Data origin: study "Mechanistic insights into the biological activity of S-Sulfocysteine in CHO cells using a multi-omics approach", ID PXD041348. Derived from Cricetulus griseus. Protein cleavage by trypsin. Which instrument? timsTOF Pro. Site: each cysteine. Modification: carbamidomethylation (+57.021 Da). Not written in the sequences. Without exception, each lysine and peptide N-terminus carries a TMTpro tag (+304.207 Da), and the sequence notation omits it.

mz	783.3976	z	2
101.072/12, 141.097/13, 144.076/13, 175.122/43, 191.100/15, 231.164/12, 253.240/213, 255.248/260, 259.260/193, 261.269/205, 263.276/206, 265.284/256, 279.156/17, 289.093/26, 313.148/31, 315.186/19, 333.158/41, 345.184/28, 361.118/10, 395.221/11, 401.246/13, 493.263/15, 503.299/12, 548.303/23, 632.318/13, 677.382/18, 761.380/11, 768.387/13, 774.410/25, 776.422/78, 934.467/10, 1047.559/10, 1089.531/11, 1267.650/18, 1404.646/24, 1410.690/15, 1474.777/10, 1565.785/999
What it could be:
* GDTVQEICSPR, highly likely, 90%
PTMs: only the fixed ones | Formula: C58[13C]7H109N17[15N]2O23S | Monoisotopic mass: 1564.7840 Da | Mass error: -2.1 ppm | Share of listed intensity explained: 38% | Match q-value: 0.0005 | Observed mass: 1564.781 Da | Residues whose order the peaks leave open: G1-D2, T3-V4, Q5-E6, C8-P10
Peaks accounted for: imm(Q) at 101.072, y1 at 175.122, y5 at 632.318, b4 at 677.382, b6 at 934.467, b7 at 1047.559, y9 at 1089.531, precursor at 1565.785